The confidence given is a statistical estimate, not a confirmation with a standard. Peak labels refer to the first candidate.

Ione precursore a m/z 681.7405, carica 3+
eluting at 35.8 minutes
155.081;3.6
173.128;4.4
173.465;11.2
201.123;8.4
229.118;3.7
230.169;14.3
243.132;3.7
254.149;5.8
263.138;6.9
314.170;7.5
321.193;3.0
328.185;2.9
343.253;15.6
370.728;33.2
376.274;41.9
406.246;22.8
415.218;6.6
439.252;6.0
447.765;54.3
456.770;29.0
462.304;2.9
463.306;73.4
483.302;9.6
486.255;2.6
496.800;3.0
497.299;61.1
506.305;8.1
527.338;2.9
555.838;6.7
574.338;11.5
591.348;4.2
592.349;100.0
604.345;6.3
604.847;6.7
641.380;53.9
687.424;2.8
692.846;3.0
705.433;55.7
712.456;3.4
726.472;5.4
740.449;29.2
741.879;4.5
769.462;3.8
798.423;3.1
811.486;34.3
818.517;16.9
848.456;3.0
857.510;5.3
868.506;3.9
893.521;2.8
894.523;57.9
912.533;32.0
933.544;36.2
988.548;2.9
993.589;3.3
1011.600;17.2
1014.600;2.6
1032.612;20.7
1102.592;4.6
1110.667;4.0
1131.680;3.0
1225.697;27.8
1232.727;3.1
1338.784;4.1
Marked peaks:
int. TV-CO 173.128
int. TV 201.123
int. DL 229.118
intact tag 230.169
int. LE 243.132
int. VVD 314.170
int. VDL 328.185
b1 343.253
y1 376.274
int. TVVD 415.218
y2 463.306
b3 527.338
y3-H2O 574.338
y3 592.349
b4 641.380
y4-H2O 687.424
y4 705.433
a5 712.456
b5 740.449
b6 811.486
y5 818.517
b7-H2O 894.523
b7 912.533
y6 933.544
b8-H2O 993.589
b8 1011.600
y7-H2O 1014.600
y7 1032.612
b9 1110.667
y8 1131.680
b10 1225.697
y9 1232.727
b11 1338.784
Putative peptide: (+229.16)-IPSNVATVVDLLESK(+229.16)
Match confidence: firm, 99%
Mods: a TMT 6/10/11-plex tag on the N-terminus and a TMT 6/10/11-plex tag on K15
Elemental formula: C86[13C]8H161N19[15N]2O28
Calculated monoisotopic mass: 2042.2029 Da
Explained intensity: 68%
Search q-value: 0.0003
Protein match: Acid phosphatase-like protein (CTHT_0001990, G0RZ77)
Position in protein: 100-114
Organism: Chaetomium thermophilum
Neutral mass: 2042.200 Da
Order not fixed by the main ion series: P2-S3

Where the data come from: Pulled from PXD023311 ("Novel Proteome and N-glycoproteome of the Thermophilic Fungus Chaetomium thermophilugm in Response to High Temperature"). Taxonomy: Thermochaetoides thermophila. Proteolysis was carried out with trypsin. Instrument: Q Exactive Plus, HCD.